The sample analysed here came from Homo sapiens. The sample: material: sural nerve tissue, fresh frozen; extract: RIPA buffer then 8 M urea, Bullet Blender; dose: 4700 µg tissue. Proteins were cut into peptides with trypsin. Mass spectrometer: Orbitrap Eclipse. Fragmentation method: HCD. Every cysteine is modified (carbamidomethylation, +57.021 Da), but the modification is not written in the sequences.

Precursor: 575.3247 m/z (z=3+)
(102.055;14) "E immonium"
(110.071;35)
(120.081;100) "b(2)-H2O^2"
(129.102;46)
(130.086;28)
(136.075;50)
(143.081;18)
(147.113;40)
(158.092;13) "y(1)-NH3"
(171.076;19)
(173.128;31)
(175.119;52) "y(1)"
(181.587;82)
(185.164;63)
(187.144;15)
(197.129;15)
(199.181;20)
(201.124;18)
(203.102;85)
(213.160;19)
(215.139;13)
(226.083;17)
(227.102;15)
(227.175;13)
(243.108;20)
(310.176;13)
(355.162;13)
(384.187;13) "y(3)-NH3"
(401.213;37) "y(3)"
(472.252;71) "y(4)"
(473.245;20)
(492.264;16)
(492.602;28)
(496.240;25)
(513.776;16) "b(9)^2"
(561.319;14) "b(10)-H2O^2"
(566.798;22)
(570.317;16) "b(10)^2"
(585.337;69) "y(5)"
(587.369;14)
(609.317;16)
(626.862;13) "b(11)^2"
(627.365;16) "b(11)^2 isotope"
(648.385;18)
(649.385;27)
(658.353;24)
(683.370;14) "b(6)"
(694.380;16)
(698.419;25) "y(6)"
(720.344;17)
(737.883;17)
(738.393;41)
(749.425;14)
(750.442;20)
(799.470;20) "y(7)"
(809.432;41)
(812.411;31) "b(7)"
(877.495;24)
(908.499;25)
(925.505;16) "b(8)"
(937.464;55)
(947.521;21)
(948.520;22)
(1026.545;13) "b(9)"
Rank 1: KQSEPLEITLLAPER (0.99)
Modified residues: none; Formula: C76H130N20O25; Monoisotopic mass: 1722.9516 Da; Precursor error: +0.4 ppm; Matched intensity: 32%; Bonds covered: 8 of 14; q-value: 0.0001; Source protein: Tenascin (TNC, P24821); Residues whose order the peaks leave open: K1-L6, P13-E14